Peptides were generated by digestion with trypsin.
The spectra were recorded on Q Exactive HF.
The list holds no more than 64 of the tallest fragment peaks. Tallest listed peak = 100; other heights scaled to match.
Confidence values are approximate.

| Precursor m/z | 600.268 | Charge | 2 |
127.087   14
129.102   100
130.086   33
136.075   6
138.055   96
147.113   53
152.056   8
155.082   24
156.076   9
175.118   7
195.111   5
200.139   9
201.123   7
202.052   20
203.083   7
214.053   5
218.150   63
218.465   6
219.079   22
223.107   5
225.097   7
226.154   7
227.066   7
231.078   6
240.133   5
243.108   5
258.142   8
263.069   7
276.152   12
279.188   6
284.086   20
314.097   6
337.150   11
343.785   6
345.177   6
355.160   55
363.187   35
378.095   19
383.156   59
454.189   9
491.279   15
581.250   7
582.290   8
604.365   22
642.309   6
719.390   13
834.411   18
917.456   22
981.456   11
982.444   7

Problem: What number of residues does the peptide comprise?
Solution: A total of 10 residues.

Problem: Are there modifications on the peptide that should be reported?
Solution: Yes; oxidation on M2 and oxidation on M3.

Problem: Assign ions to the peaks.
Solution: y1 = 147.11, y2 = 276.15, y3 = 363.19, y4 = 491.28, y5 = 604.37, y6 = 719.39, y7 = 834.41, y8 = 981.46, b2 = 219.08, y1-H2O = 129.10, y1-NH3 = 130.09, y2-H2O = 258.14, y3-H2O = 345.18, y8-CH4SO = 917.46, b2-CH4SO = 155.08, b8-NH3 2+ = 454.19, internal-M(ox)DD = 378.10

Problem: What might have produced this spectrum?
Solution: AM(ox)M(ox)DDLKSEK
Estimated confidence: 99%
Next best: none close

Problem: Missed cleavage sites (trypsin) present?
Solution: The number of missed sites is 1: after K7.